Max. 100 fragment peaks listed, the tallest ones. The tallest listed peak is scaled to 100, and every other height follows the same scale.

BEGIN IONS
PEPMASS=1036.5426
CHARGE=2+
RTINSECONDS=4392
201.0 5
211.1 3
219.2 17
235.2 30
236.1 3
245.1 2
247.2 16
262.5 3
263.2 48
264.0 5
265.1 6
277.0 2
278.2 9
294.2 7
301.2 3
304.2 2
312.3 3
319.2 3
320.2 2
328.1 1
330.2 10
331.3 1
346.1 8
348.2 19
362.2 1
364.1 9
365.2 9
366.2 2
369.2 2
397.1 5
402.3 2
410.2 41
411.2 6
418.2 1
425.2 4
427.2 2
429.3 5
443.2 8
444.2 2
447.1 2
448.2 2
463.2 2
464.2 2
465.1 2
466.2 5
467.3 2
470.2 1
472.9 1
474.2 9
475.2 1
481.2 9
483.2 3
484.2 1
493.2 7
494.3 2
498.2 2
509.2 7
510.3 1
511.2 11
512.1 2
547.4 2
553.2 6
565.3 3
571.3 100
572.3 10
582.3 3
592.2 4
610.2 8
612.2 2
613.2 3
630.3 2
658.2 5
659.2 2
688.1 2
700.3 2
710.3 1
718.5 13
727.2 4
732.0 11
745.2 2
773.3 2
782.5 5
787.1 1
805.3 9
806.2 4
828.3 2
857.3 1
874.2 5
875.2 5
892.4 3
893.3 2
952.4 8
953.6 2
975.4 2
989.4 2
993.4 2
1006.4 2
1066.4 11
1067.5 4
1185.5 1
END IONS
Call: YVFVTPLWNFSFPPVMK
Confidence: 0.99
Bonds covered: 11 of 16; From protein: FMN-dependent NADH:quinone oxidoreductase 2 (azoR2, O32224); Protein positions: 96-112; Taxon: Bacillus subtilis
Labelled peaks: 235.2 is a2, 263.2 is b2, 278.2 is y2, 410.2 is b3, 411.2 is b3+i, 474.2 is y4, 475.2 is y4+i, 481.2 is a4, 509.2 is b4, 510.3 is b4+i, 553.2 is y5-H2O, 571.3 is y5, 572.3 is y5+i, 582.3 is a5, 592.2 is b5-H2O, 610.2 is b5, 718.5 is y6, 732.0 is y12²⁺, 782.5 is y13²⁺, 805.3 is y7, 806.2 is y7+i, 952.4 is y8, 953.6 is y8+i, 1066.4 is y9, 1067.5 is y9+i

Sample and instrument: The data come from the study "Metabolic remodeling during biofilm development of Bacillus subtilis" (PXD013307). The specimen is from Bacillus subtilis subsp. subtilis NCIB 3610 = ATCC 6051 = DSM 10. Recorded for this sample: strain: NCIB 3610; material: pellicle biofilm cells; time: 32 h. Enzymatic digestion was performed using trypsin. Precursor fragmentation: HCD. Low-resolution MS/MS; allow 0.5 m/z on fragment masses.